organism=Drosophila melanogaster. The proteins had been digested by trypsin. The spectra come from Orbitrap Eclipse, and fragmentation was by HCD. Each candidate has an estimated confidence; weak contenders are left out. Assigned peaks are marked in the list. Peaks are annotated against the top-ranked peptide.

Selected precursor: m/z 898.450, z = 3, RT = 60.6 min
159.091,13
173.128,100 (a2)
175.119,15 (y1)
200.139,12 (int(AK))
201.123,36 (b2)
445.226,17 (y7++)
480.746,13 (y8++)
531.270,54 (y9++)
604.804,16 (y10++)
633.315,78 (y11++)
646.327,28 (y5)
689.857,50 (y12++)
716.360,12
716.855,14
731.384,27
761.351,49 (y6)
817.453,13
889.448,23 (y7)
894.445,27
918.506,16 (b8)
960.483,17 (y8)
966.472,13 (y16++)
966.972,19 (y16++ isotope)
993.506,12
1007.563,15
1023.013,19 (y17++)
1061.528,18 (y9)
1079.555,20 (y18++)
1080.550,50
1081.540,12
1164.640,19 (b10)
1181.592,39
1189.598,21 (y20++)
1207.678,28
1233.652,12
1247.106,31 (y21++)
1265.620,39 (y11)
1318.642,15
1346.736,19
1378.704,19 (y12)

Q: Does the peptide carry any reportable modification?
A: Yes: trioxidation on C11.

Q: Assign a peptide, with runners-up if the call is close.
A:
1) TVDGYLLRVFC[Trioxidation]IGFTAKDQQSQR: strong, 90%

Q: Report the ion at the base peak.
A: The identity of the m/z 173.128 peak is a2: the first 2 residues (TV), charge 1+, minus CO.

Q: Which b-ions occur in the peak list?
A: b2, b8 and b10.

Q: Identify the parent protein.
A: Small ribosomal subunit protein eS1 (RpS3A, P55830), residues 132 to 154.